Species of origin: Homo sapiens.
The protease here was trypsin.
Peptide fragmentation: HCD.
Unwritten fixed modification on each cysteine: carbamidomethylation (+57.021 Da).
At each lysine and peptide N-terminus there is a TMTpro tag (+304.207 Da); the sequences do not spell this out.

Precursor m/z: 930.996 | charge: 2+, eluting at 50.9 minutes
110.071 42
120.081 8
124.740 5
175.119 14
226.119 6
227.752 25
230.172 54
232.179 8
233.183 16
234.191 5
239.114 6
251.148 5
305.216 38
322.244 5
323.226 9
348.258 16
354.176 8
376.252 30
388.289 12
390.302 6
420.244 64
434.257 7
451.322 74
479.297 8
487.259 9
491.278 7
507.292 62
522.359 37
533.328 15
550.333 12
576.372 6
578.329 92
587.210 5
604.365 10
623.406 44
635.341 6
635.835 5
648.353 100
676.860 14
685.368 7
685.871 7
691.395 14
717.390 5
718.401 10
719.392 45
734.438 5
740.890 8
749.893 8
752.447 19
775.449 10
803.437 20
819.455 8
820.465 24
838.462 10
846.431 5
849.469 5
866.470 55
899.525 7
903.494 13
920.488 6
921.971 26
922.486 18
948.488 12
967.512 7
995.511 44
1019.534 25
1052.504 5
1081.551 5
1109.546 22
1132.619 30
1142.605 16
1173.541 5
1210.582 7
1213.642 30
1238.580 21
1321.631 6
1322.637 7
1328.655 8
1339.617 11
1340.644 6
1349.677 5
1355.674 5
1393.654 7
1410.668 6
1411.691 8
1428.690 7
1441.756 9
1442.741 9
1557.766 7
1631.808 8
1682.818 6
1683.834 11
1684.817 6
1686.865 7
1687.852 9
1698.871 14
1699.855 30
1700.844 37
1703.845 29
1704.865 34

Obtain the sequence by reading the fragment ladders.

The precursor ion (m/z 930.996, charge 2+) has a neutral mass of 1859.977 Da.

The y ladder begins at 19.018 (water plus a proton) and is read from the C-terminus:
y1 451.322: +432.304 = K(+304.21)
y2 522.359: +71.037 = A
y3 623.406: +101.047 = T
y4 752.447: +129.041 = E
y ion 1142.605: +390.158 = a gap, not read here
y ion 1213.642: +71.037 = A
y ion 1328.655: +115.013 = D
y ion 1441.756: +113.101 = L/I
Mass difference, last y ion to MH+: 419.23 = D with the terminal +304.21

Series: b; read from: N-terminus; start: a proton (1.007):
b1 420.244: +419.237 = D with the terminal +304.21
b2 533.328: +113.084 = L/I
b3 648.353: +115.025 = D
b4 719.392: +71.039 = A
b5 866.470: +147.078 = F
b6 995.511: +129.041 = E
b7 1109.546: +114.035 = N
b8 1238.580: +129.034 = E
b10 1410.668: +172.088 = perhaps A + T (order unknown)
Difference between MH+ less water and the last b ion: 432.31 = K(+304.21)

Match = DLDAFENETAK, mass (calc.) = 1859.976 Da. Telling L from I takes more than these masses.

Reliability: secure, 99%
Assignments: 451.322 y1, 522.359 y2, 623.406 y3, 752.447 y4, 1142.605 y7, 1213.642 y8, 1328.655 y9, 1441.756 y10, 420.244 b1, 533.328 b2, 648.353 b3, 719.392 b4, 866.470 b5, 995.511 b6, 1109.546 b7, 1238.580 b8, 1410.668 b10, 734.438 y4-18, 849.469 y5-17, 1321.631 b9-18, 1393.654 b10-17, 691.395 a4, 838.462 a5, 967.512 a6, 1081.551 a7, 922.486 parent-17^2+, 120.081 imm. F, 305.216 cleaved tag, 1322.637 b9-18 isotope